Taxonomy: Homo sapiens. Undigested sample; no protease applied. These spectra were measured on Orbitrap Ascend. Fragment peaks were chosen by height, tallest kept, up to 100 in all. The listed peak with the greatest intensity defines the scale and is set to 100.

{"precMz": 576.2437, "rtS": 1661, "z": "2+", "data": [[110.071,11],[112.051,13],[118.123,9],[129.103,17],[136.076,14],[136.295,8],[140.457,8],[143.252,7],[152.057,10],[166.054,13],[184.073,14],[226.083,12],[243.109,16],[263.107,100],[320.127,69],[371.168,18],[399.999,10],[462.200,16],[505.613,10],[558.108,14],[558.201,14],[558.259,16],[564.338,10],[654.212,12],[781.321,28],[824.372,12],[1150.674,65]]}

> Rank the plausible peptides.
NQQPSNYGPM(+15.99)
Assignment confidence: 0.99

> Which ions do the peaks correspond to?
y1 166.054; y2 263.107; y3 320.127; y7 781.321; b2 243.109; b3 371.168; b2-NH3 226.083; int. PSNY 462.200; imm(Y) 136.076

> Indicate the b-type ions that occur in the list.
b2 and b3.

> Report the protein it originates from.
Heterogeneous nuclear ribonucleoproteins A2/B1 (HNRNPA2B1, P22626), residues 307 to 316.

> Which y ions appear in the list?
y1, y2, y3 and y7.

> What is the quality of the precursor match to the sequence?
Compared with the calculated m/z (576.2429), the error amounts to +1.3 ppm.